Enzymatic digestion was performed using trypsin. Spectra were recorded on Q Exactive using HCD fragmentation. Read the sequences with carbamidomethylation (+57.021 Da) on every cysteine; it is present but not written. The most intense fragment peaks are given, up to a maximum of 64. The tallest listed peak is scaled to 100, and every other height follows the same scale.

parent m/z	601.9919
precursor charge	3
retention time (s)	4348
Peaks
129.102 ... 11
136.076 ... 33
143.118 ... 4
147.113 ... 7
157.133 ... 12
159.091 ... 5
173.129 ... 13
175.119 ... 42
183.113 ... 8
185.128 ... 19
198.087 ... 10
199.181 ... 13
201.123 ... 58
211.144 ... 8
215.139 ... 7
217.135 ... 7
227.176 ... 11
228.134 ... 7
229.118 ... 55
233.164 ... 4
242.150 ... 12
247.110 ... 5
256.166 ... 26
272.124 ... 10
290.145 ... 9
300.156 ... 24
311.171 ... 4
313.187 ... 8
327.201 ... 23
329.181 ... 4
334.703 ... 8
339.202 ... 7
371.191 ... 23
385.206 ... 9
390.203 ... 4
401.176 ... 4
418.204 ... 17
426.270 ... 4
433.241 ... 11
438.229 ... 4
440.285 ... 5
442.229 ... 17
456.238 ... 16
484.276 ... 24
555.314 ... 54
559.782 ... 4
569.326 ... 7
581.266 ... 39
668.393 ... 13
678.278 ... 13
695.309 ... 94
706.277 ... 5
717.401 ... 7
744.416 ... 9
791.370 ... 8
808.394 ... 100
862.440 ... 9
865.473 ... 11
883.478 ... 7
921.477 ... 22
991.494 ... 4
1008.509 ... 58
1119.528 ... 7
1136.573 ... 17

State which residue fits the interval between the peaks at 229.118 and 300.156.
Here the gap is 71.038, a match for alanine (A) with its residue mass of 71.037.

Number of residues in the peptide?
Peptide length = 16 residues.

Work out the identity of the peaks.
175.12 y1 +R, 290.15 y2 +D, 418.20 y3 +Q, 581.27 y4 +Y, 695.31 y5 +N, 808.39 y6 +L, 921.48 y7 +L, 1008.51 y8 +S, 1136.57 y9 +Q, 229.12 b2 +VE, 300.16 b3 +A, 371.19 b4 +A, 484.28 b5 +I, 555.31 b6 +A, 668.39 b7 +L, 883.48 b9 +QS, 401.18 y3-NH3, 678.28 y5-NH3, 791.37 y6-NH3, 559.78 y9-H2O 2+, 865.47 b9-H2O, 201.12 a2, 157.13 int AI-CO, 185.13 int AI, 199.18 int LL-CO, 227.18 int LL, 228.13 int LN, 242.15 int LQ, 256.17 int AAI, 272.12 int EAA, 311.17 int LQS-H2O, 313.19 int ALQ, 327.20 int AAIA, 329.18 int LQS, 385.21 int EAAI, 426.27 int IALQ, 136.08 Y immonium

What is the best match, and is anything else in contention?
VEAAIALQSLLNYQDR, 0.99

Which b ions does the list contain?
b2, b3, b4, b5, b6, b7 and b9.

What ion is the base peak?
Peak at m/z 808.394, assigned y6: the last 6 residues (LNYQDR), charge 1+.